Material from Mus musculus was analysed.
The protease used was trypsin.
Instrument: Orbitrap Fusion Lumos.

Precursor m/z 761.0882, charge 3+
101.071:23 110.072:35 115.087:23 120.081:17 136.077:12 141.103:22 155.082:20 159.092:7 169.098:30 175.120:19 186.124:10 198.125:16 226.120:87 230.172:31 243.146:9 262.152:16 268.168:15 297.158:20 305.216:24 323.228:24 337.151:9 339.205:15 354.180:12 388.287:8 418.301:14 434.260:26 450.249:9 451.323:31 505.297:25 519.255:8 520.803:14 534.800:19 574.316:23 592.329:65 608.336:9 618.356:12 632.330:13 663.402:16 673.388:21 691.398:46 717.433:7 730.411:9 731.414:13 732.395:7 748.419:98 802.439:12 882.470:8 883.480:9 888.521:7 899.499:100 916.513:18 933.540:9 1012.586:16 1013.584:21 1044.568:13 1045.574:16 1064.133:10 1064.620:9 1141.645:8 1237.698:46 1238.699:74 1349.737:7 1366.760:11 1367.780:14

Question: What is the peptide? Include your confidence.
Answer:
  (tmtpro)-EASVGPAQPQLPAVLQESR (prob. 99%)

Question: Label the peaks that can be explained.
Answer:
101.071  imm Q
141.103  int PA-CO
155.082  int GP
169.098  int PA
175.120  y1+
198.125  int QP-CO
226.120  int QP
262.152  y2+
268.168  int PAV
297.158  int PAQ
305.216  intact tag
339.205  int PQL
354.180  int QPQ
434.260  b1+
450.249  y8++
505.297  b2+
519.255  y4+
574.316  b3-H2O+
592.329  b3+
663.402  a4+
673.388  b4-H2O+
691.398  b4+
730.411  b5-H2O+
731.414  y6+
748.419  b5+
802.439  y7+
882.470  y8-NH3+
883.480  y8-NH3+ M+1
888.521  a7+
899.499  y8+
916.513  b7+
1012.586  y9+
1044.568  b8+
1045.574  b8+ M+1
1237.698  y11+

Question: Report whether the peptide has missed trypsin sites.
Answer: Zero.

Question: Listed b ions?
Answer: b1, b2, b3, b4, b5, b7 and b8.

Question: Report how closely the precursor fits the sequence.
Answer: That is an error of +1.3 ppm, since the calculated m/z is 761.0872.

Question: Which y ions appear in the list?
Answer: y1, y2, y4, y6, y7, y8, y9 and y11.